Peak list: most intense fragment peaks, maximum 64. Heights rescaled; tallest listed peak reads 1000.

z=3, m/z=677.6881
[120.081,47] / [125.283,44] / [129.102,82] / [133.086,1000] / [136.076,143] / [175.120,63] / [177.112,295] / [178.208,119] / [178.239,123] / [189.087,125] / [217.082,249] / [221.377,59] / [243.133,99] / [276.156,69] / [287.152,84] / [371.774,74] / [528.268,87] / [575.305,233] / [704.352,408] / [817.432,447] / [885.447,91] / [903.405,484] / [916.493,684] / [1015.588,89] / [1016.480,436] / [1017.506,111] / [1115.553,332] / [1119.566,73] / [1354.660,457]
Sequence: SEEGLSGKDIVVIEDALEK (90%)
Mods: none
Chemical formula: C87H147N21O34
Precursor mass error: +0.3 ppm
Cleavages seen: 8 of 18
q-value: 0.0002
Protein's organism: Trichoplusia ni
Stretches of unproven order: S1-E2, E3-D9, D15-L17, E18-K19
Peak annotations: 276.16 y2; 575.31 y5; 704.35 y6; 817.43 y7; 916.49 y8; 217.08 b2; 903.41 b9; 1016.48 b10; 1115.55 b11; 129.10 y1-H2O; 189.09 a2; 243.13 IE internal

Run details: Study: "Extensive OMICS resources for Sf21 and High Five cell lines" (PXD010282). Species listed for the study: Spodoptera frugiperda and Trichoplusia ni. Sample conditions: strain: High Five; material: cells; extract: tryptic peptides, high pH reversed-phase prefractionated; method: MaxQuant Andromeda peak list, HCD FTMS. Cleaved with trypsin. Where isotope peaks gave a fragment's charge, it was converted to its singly charged m/z.